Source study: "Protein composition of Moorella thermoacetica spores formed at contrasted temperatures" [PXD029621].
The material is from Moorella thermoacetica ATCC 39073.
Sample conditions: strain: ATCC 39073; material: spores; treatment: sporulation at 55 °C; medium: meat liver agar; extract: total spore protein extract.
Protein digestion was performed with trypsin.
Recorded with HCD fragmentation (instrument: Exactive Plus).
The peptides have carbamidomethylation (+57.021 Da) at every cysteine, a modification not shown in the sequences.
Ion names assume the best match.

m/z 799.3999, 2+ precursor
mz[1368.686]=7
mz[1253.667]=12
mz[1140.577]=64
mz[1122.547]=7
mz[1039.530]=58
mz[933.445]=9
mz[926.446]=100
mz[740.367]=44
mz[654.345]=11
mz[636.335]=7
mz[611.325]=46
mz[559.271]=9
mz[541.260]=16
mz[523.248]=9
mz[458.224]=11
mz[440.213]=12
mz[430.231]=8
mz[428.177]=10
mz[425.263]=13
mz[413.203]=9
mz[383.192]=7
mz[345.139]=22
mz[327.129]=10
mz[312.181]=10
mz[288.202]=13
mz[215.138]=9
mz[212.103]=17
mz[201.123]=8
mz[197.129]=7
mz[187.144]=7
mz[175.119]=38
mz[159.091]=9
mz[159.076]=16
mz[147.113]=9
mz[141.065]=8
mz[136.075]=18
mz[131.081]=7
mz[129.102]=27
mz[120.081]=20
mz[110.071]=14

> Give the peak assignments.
{"y1": 175.119, "y3": 425.263, "y5": 611.325, "y6": 740.367, "y7": 926.446, "y8": 1039.530, "y9": 1140.577, "y10": 1253.667, "y11": 1368.686, "b2": 159.076, "b4": 345.139, "b5": 458.224, "b6": 559.271, "b2-H2O": 141.065, "b3-H2O": 212.103, "b4-H2O": 327.129, "b5-H2O": 440.213, "b6-H2O": 541.260, "b7-H2O": 654.345, "a2": 131.081, "a5": 430.231, "LT-CO internal": 187.144, "LT-H2O internal": 197.129, "LT internal": 215.138, "H immonium": 110.071, "W immonium": 159.091}

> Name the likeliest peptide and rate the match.
GTADLTLWEGEIHR (firm)

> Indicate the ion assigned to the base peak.
The peak at m/z 926.446 is the ion y7, which here means the last 7 residues (WEGEIHR), charge 1+.

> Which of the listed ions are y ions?
y1, y3, y5, y6, y7, y8, y9, y10 and y11.